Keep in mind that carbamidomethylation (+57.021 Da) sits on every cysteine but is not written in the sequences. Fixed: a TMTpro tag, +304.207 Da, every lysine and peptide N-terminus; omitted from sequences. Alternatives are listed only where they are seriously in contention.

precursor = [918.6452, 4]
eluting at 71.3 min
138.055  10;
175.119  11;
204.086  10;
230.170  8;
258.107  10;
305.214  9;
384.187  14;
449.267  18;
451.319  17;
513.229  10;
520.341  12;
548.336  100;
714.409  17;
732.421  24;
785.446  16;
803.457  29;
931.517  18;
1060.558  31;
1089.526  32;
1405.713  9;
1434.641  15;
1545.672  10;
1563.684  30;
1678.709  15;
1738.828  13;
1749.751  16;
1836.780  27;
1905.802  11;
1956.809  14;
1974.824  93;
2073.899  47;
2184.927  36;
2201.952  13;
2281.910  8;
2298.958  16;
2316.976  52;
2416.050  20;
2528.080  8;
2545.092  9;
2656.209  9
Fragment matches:
m/z 175.119: y1
m/z 1089.526: y9
m/z 1434.641: y12
m/z 1563.684: y13
m/z 1678.709: y14
m/z 1749.751: y15
m/z 1836.780: y16
m/z 449.267: b2
m/z 548.336: b3
m/z 732.421: b5
m/z 803.457: b6
m/z 931.517: b7
m/z 1060.558: b8
m/z 1545.672: y13-H2O
m/z 714.409: b5-H2O
m/z 785.446: b6-H2O
m/z 520.341: a3
m/z 258.107: internal-QE
m/z 384.187: internal-PSAQ
m/z 513.229: internal-PSAQE
m/z 305.214: cleaved tag
ID: GSVPSAQEVDQVS(ph)S(ph)SADETEDERSEAENVR - 55%; else GSVPSAQEVDQVS(ph)SS(ph)ADETEDERSEAENVR - 25%
Too few site-determining ions to place the modification firmly.

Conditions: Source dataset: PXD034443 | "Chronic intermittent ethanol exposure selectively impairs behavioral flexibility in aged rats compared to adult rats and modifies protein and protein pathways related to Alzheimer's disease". Organism(s): Rattus norvegicus. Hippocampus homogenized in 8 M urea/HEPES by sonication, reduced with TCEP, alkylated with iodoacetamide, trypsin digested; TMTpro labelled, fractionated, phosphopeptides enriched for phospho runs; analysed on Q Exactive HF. Sample conditions: material: hippocampus; time: aged (70 weeks old at start); extract: phosphopeptide enrichment; tmt mix: ethanol gavage and water gavage rats; fraction: 11. Digest: trypsin. The mass spectrometer used for acquisition was Q Exactive HF.